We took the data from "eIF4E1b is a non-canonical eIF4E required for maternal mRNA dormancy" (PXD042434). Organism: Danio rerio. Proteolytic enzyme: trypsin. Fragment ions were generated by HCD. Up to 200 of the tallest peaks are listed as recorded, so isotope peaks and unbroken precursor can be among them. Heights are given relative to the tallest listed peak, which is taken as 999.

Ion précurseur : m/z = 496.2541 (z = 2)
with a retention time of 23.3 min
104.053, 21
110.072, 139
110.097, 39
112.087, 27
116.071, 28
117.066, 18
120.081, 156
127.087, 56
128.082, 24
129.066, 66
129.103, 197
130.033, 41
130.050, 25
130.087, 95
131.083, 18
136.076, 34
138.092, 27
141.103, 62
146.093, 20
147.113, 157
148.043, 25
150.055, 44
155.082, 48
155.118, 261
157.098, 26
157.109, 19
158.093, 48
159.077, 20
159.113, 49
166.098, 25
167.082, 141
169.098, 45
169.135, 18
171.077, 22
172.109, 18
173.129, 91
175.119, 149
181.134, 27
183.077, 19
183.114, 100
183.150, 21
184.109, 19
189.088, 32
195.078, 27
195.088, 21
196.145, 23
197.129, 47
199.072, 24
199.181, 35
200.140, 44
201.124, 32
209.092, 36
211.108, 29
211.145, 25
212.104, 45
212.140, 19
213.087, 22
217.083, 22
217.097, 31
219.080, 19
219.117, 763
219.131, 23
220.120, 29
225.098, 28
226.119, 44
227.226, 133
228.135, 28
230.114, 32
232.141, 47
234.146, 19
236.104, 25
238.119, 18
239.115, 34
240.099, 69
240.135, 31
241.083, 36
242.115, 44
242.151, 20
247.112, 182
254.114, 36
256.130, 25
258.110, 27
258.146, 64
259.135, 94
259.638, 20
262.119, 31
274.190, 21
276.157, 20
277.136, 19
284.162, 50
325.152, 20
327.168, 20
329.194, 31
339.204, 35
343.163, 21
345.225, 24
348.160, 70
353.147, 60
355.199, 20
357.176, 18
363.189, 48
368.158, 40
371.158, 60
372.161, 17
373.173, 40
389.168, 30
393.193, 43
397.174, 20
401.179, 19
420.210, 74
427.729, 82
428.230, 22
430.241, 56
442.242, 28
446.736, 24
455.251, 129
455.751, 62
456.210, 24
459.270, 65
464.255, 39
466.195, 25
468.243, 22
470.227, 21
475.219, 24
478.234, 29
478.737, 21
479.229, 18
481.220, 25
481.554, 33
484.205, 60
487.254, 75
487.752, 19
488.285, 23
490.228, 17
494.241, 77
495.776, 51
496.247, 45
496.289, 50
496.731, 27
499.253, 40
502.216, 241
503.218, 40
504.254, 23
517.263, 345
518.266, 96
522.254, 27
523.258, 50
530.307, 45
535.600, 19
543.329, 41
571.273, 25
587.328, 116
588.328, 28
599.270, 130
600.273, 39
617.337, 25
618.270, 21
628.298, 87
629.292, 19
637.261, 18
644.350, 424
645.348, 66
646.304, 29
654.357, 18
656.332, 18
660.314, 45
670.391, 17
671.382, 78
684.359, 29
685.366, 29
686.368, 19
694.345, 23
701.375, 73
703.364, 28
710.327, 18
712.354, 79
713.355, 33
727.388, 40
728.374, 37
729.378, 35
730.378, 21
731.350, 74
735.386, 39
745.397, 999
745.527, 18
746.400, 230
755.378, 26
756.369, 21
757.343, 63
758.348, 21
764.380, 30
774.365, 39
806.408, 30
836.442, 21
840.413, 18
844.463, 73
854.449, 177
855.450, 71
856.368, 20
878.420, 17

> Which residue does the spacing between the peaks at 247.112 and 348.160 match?
A residue mass of 101.048, that of threonine (T), matches the observed gap of 101.048.

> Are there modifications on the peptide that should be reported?
Yes; oxidation on M1.

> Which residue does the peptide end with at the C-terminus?
Arginine, i.e. R.

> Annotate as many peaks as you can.
ion	m/z
y1 +R	175.119
y2 +G	232.141
y3 +L	345.225
y4 +N	459.270
y5 +A	530.307
y6 +G	587.328
y7 +G	644.350
y8 +T	745.397
y9 +V	844.463
b2 +M(ox)V	247.112
b3 +T	348.160
y1-H2O	157.109
y1-NH3	158.093
y4-NH3	442.242
y8-H2O	727.388
y8-NH3	728.374
b2-CH4SO	183.114
b3-CH4SO	284.162
a2	219.117
prec-CH4SO^2	464.255
prec-H2O^2	487.254
internal VTG-H2O	240.135
internal VTG	258.146
immonium M	104.053
immonium R-NH3	112.087
a2+i	220.120
prec-H2O^2+i	487.752
y6+i	588.328
y7+i	645.348
y8-NH3+i	729.378
y8-NH3+2i	730.378
y8+i	746.400

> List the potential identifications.
M(ox)VTGGANLGR, confident, 99%

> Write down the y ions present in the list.
y1, y2, y3, y4, y5, y6, y7, y8 and y9.